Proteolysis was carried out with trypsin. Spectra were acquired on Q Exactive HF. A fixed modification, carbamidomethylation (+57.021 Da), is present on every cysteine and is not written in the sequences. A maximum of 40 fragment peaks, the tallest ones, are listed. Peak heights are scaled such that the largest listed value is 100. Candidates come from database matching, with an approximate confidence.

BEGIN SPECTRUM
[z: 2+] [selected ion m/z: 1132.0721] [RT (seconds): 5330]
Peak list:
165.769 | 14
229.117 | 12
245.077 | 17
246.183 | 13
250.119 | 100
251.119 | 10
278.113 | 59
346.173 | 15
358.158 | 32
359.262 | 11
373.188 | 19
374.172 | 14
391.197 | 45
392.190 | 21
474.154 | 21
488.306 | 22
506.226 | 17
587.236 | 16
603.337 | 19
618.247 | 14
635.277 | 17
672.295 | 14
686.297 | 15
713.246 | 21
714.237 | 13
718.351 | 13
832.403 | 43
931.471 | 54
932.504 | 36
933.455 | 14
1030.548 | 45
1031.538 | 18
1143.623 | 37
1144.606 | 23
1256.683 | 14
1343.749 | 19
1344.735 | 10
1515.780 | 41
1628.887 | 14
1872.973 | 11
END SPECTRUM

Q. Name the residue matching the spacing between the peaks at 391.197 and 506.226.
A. Delta = 115.029; match: aspartate (D) (residue mass 115.027).

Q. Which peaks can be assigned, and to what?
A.
mz,ion
246.183,y2 +VK
359.262,y3 +I
488.306,y4 +E
603.337,y5 +D
718.351,y6 +D
832.403,y7 +N
931.471,y8 +V
1030.548,y9 +V
1143.623,y10 +L
1343.749,y12 +SL
1515.780,y14 +GD
1628.887,y15 +L
1872.973,y17 +DE
278.113,b2 +NY
391.197,b3 +L
506.226,b4 +D
635.277,b5 +E
373.188,b3-H2O
374.172,b3-NH3
618.247,b5-NH3
250.119,a2
229.117,internal-LD
245.077,internal-DE
358.158,internal-LDE

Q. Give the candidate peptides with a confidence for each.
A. NYLDELGDSLLVVNDDEIVK (0.99)

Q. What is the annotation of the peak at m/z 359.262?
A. m/z 359.262 is identified as y3, representing the last 3 residues (IVK), charge 1+.